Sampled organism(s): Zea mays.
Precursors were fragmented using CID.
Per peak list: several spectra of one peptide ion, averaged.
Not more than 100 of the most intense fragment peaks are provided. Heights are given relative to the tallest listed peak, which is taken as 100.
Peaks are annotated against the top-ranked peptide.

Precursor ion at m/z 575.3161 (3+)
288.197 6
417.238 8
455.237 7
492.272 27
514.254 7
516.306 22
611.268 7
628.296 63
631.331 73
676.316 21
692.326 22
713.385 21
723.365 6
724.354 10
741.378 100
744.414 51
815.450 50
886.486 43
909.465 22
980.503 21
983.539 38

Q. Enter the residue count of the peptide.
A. 17 residues in total.

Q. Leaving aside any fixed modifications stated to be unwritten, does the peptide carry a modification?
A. The answer is no.

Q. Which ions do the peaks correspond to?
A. 288.197 is y2, 417.238 is y3, 516.306 is y4, 631.331 is y5, 744.414 is y6, 815.450 is y7, 886.486 is y8, 983.539 is y9, 492.272 is y9^2, 514.254 is b6, 628.296 is b7, 741.378 is b8, 909.465 is b10, 455.237 is b10^2, 980.503 is b11, 611.268 is b7-17, 723.365 is b8-18, 724.354 is b8-17, 713.385 is a8

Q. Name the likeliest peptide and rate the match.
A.
1. KGPSSGNLPAALDVEIR - near certain

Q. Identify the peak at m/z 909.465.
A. It is b10 at m/z 909.465: the first 10 residues (KGPSSGNLPA), charge 1+.

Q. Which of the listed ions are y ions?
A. y2, y3, y4, y5, y6, y7, y8 and y9.

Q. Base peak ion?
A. m/z 741.378 corresponds to b8, i.e. the first 8 residues (KGPSSGNL), charge 1+.

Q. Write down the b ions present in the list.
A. b6, b7, b8, b10 and b11.